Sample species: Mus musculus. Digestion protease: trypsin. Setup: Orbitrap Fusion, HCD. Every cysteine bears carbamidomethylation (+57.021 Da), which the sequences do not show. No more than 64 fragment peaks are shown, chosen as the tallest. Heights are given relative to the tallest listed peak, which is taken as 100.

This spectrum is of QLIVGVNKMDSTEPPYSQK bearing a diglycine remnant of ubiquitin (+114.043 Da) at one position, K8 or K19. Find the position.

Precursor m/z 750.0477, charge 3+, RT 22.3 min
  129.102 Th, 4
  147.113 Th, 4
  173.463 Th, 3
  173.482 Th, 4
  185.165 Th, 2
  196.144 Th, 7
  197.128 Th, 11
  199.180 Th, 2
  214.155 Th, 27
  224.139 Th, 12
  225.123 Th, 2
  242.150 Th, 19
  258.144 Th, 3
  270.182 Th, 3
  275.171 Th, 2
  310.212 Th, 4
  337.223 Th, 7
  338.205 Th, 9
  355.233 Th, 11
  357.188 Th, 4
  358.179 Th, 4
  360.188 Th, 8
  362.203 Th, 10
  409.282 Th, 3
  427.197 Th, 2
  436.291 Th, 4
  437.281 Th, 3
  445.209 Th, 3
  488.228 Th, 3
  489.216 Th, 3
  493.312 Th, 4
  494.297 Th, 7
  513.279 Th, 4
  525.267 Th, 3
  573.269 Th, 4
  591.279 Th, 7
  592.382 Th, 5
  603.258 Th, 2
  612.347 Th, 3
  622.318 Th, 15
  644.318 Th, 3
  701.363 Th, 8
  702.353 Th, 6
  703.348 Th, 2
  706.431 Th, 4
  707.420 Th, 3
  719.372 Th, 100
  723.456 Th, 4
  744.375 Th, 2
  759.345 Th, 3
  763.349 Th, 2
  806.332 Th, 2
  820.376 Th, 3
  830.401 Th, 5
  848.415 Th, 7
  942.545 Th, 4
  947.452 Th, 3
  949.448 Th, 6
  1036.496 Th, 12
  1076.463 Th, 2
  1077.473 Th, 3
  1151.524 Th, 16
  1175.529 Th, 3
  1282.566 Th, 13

Judged by y5+ at 622.318, y6+ at 719.372 and y10+ at 1151.524, the fit is to K8 and not to K19. Site = K8; peptide = QLIVGVNK(gg)MDSTEPPYSQK.

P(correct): 99%
Ion assignments: y1-H2O+ at 129.102 | y1+ at 147.113 | a2+ at 214.155 | b2-H2O+ at 224.139 | b2-NH3+ at 225.123 | b2+ at 242.150 | y2-NH3+ at 258.144 | internal IVG at 270.182 | y2+ at 275.171 | b3-H2O+ at 337.223 | b3-NH3+ at 338.205 | b3+ at 355.233 | internal NK(gg) at 357.188 | y6++ at 360.188 | y3+ at 362.203 | b4-H2O+ at 436.291 | internal PPYS at 445.209 | internal NK(gg)M at 488.228 | internal K(gg)MD at 489.216 | b5-H2O+ at 493.312 | b5-NH3+ at 494.297 | internal GVNK(gg) at 513.279 | y4+ at 525.267 | internal PPYSQ at 573.269 | b6-H2O+ at 592.382 | internal NK(gg)MD at 603.258 | y5+ at 622.318 | y6-H2O+ at 701.363 | y6+ at 719.372 | precursor-NH3+++ at 744.375 | y7-H2O+ at 830.401 | y7+ at 848.415 | y16++ at 947.452 | y9+ at 1036.496 | y10+ at 1151.524 | y11+ at 1282.566